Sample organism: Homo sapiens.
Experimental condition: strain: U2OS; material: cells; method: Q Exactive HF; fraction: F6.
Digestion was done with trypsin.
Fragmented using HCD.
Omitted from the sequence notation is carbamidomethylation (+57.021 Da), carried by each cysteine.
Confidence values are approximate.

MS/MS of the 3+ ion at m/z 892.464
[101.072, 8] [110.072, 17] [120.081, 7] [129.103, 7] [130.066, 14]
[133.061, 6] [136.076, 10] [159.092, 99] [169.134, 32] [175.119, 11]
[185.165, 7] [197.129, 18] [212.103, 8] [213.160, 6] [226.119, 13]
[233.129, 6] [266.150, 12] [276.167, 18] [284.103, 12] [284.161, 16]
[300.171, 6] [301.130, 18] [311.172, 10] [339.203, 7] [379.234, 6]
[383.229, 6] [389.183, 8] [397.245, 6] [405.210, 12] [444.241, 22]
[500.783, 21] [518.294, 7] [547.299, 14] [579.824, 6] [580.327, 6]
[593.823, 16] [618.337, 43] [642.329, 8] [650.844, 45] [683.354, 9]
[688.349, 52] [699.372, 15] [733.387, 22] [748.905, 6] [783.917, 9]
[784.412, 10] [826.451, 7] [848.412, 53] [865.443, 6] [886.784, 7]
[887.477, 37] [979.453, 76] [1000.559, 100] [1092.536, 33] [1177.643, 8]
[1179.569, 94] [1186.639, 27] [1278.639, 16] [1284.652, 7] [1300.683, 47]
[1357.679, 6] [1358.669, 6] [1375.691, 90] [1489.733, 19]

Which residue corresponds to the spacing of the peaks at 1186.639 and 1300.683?
The peaks are 114.044 apart, matching asparagine (N) with residue mass 114.043.

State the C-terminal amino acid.
Arginine, R.

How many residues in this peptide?
24 residues.

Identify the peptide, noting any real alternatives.
PQLHAAPTALWNPVSLMDNTLETR, 99%

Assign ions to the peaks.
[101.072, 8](Imm-Q) [110.072, 17](Imm-H) [120.081, 7](unassigned) [129.103, 7](unassigned) [130.066, 14](unassigned)
[133.061, 6](unassigned) [136.076, 10](unassigned) [159.092, 99](Imm-W) [169.134, 32](PV-CO internal) [175.119, 11](y1)
[185.165, 7](unassigned) [197.129, 18](PV internal) [212.103, 8](NP internal) [213.160, 6](unassigned) [226.119, 13](b2)
[233.129, 6](unassigned) [266.150, 12](PVS-H2O internal) [276.167, 18](y2) [284.103, 12](unassigned) [284.161, 16](PVS internal)
[300.171, 6](LW internal) [301.130, 18](WN internal) [311.172, 10](NPV internal) [339.203, 7](b3) [379.234, 6](unassigned)
[383.229, 6](PTAL internal) [389.183, 8](unassigned) [397.245, 6](PVSL internal) [405.210, 12](y3) [444.241, 22](b9^2)
[500.783, 21](b10^2) [518.294, 7](y4) [547.299, 14](b5) [579.824, 6](unassigned) [580.327, 6](unassigned)
[593.823, 16](b11^2) [618.337, 43](b6) [642.329, 8](b12-NH3^2) [650.844, 45](b12^2) [683.354, 9](PTALWN internal)
[688.349, 52](y12^2) [699.372, 15](b13^2) [733.387, 22](y6) [748.905, 6](b14^2) [783.917, 9](unassigned)
[784.412, 10](unassigned) [826.451, 7](unassigned) [848.412, 53](y7) [865.443, 6](unassigned) [886.784, 7](p-NH3^3)
[887.477, 37](b9) [979.453, 76](y8) [1000.559, 100](b10) [1092.536, 33](y9) [1177.643, 8](unassigned)
[1179.569, 94](y10) [1186.639, 27](b11) [1278.639, 16](y11) [1284.652, 7](unassigned) [1300.683, 47](b12)
[1357.679, 6](y12-H2O) [1358.669, 6](y12-NH3) [1375.691, 90](y12) [1489.733, 19](y13)